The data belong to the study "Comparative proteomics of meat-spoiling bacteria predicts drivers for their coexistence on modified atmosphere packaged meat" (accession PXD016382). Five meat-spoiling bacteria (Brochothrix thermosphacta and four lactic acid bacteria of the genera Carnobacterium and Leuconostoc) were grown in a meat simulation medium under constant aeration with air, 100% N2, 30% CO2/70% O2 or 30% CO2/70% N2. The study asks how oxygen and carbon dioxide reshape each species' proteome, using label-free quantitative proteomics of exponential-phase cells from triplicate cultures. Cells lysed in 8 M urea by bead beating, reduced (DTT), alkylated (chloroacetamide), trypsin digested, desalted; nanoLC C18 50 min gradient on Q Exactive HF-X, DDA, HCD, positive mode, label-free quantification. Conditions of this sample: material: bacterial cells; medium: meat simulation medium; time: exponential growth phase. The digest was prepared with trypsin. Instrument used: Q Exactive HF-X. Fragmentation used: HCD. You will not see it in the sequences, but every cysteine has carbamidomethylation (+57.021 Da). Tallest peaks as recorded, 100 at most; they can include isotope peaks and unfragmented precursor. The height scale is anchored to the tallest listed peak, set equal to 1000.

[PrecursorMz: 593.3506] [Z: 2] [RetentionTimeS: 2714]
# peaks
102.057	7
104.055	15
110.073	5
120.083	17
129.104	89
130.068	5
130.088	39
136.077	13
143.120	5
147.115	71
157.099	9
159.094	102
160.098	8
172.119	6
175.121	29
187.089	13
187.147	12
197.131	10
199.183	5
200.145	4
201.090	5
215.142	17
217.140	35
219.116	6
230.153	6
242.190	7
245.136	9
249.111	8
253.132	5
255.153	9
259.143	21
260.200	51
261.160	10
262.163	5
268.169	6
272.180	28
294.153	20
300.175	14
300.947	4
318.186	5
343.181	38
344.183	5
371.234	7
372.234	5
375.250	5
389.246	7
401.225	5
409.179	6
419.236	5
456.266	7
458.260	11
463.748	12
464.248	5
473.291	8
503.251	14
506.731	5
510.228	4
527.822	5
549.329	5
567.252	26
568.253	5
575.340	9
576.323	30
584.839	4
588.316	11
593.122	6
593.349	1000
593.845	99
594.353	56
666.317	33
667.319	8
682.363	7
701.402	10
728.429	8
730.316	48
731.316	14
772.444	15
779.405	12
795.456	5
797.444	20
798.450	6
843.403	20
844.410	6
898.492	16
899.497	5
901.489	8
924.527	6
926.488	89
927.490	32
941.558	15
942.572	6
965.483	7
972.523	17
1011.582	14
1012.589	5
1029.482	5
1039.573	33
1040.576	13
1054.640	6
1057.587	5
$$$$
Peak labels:
147.12 → y1 +K
260.20 → y2 +L
389.25 → y3 +E
728.43 → y6 +PLE
941.56 → y8 +GR
1054.64 → y9 +L
527.82 → y9++
245.14 → b2 +ML
458.26 → b4 +GR
797.44 → b7 +PLE
926.49 → b8 +E
463.75 → b8++
1039.57 → b9 +L
129.10 → y1-H2O
130.09 → y1-NH3
242.19 → y2-H2O
371.23 → y3-H2O
924.53 → y8-NH3
217.14 → a2
898.49 → a8
1011.58 → a9
593.35 → p++
102.06 → imm(E)
104.06 → imm(M)
464.25 → b8++ 13C
798.45 → b7 13C
899.50 → a8 13C
927.49 → b8 13C
1012.59 → a9 13C
1040.58 → b9 13C
Possible peptides:
1. MLGRPLEELK	high
Chemical formula: C52H92N14O15S; Precursor error: +23.5 ppm; Bonds covered: 6 of 9; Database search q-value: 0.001; Measured neutral mass: 1184.687 Da; Termini: one end was not made by the enzyme; Residues whose order the peaks leave open: G3-R4, P5-E7